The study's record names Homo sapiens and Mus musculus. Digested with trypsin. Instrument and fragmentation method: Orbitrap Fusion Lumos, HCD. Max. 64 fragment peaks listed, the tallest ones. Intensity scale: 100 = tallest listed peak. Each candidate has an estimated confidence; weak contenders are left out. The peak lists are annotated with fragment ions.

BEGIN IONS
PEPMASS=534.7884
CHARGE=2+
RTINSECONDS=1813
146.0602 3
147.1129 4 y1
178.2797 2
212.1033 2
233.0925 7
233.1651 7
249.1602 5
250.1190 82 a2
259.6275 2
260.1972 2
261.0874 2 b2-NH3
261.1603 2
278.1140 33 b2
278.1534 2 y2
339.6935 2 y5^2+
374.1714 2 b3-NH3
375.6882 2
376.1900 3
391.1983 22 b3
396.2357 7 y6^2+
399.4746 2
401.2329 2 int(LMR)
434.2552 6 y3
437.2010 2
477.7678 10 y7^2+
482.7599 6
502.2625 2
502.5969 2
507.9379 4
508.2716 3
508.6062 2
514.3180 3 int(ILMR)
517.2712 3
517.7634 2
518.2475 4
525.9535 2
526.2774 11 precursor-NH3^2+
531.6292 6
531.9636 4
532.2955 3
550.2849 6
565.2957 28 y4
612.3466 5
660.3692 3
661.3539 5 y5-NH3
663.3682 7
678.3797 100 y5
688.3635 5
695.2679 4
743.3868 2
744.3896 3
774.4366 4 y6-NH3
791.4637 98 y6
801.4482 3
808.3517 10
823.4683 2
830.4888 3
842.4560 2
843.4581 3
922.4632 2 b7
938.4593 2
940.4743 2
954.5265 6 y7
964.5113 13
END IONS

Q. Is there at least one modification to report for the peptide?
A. None to report.

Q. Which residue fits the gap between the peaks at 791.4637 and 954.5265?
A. The gap equals 163.0628 and corresponds to tyrosine (Y), which has a residue mass of 163.0633.

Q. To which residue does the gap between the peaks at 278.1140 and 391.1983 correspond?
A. It works out to 113.0843, which fits leucine or isoleucine (L/I) (residue mass 113.0841).

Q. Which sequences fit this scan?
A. NYILMRMK (prob. 0.99)

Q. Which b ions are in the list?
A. b2, b3 and b7.

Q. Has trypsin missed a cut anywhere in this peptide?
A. The count is 1, after R6.

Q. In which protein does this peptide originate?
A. Matrin-3 (MATR3, P43243, Homo sapiens), residues 525 to 532 (shared; other genes: 2).